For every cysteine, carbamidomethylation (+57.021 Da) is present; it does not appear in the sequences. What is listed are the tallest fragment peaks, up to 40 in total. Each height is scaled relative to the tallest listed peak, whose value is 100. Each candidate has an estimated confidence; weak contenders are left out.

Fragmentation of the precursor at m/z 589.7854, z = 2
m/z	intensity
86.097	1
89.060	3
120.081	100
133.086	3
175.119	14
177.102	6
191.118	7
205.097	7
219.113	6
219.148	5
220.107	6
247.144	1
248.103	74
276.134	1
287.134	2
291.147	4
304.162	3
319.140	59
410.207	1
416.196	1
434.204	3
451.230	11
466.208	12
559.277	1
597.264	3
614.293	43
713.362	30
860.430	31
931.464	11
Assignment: [Carbamyl]-GFAFVYFER
Estimated probability: 99%
Alternative assignments: n/a
PTMs: carbamylation on the N-terminus | Error: +0.5 ppm | Bonds covered: 7 of 8 | Protein: Transformer-2 protein homolog alpha (TRA2A, Q13595) | Measured neutral mass: 1177.556 Da | Stretches of unproven order: G1-F2
Annotated peaks:
- 120.08: F immonium
- 248.10: b(2)
- 319.14: b(3)
- 614.29: y(4)
- 860.43: y(6)
- 713.36: y(5)
- 175.12: y(1)
- 466.21: b(4)
- 451.23: y(3)
- 931.46: y(7)
- 191.12: FA-28 internal
- 220.11: a(2)
- 219.11: FA internal
- 219.15: FV-28 internal
- 291.15: a(3)
- 434.20: y(3)-17
- 304.16: y(2)
- 597.26: y(4)-17
- 287.13: y(2)-17
- 247.14: FV internal
- 410.21: FVY internal

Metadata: The sample was obtained from Homo sapiens. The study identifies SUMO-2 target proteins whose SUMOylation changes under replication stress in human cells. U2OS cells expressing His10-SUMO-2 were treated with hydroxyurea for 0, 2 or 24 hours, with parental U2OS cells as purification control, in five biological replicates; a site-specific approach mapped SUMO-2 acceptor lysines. The sample was digested using trypsin. Ions fragmented via HCD.